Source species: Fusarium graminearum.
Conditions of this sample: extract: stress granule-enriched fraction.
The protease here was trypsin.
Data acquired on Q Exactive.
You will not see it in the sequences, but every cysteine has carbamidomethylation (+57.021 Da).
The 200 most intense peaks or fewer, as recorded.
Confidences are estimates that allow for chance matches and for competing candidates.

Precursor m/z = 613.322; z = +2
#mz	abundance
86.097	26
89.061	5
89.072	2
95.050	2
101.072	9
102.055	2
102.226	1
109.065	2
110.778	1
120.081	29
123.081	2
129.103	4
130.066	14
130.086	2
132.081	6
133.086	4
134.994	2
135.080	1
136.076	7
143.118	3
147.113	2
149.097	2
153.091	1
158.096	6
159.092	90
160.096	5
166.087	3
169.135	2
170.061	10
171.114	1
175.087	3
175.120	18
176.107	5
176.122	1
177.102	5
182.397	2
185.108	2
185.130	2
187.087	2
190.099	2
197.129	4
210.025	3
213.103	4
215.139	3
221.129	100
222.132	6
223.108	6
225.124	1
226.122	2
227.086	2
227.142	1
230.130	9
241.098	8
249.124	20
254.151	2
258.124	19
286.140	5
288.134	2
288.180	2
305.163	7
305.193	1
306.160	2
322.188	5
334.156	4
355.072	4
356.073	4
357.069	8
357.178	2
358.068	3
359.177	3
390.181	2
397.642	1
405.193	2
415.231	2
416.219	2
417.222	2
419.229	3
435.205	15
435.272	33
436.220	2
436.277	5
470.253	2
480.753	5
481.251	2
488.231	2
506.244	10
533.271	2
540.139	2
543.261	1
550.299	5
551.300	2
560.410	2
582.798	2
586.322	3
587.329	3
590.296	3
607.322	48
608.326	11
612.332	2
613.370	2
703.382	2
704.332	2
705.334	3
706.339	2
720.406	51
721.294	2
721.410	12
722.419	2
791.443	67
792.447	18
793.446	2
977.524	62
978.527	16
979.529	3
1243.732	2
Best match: TFWAIGDIFR
Certainty: firm
Theoretical neutral mass: 1224.6291 Da; Matched intensity: 78%; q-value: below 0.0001; Precursor neutral mass: 1224.629 Da; Order taken from the database: T1-F2
Peaks accounted for:
221.129: a2+
159.092: imm(W)
791.443: y7+
977.524: y8+
720.406: y6+
607.322: y5+
435.272: y3+
120.081: imm(F)
86.097: imm(L/I)
249.124: b2+
258.124: internal WA
792.447: y7+ 13C
175.120: y1+
978.527: y8+ 13C
435.205: b3+
721.410: y6+ 13C
608.326: y5+ 13C
506.244: b4+
230.130: internal WA-CO
305.163: y2-NH3+
222.132: a2+ 13C
158.096: y1-NH3+
480.753: y8-NH3++
550.299: y4+
160.096: imm(W) 13C
436.277: y3+ 13C
322.188: y2+
286.140: internal IGD
334.156: internal FW
143.118: internal IG-CO
979.529: y8+ 13C2
590.296: y5-NH3+
481.251: y8-NH3++ 13C
793.446: y7+ 13C2
306.160: internal FW-CO
703.382: y6-NH3+
357.178: internal AIGD
185.130: internal AI
405.193: internal FWA
533.271: y4-NH3+
722.419: y6+ 13C2
488.231: b4-H2O+
551.300: y4+ 13C
171.114: internal IG
176.122: y1+ 13C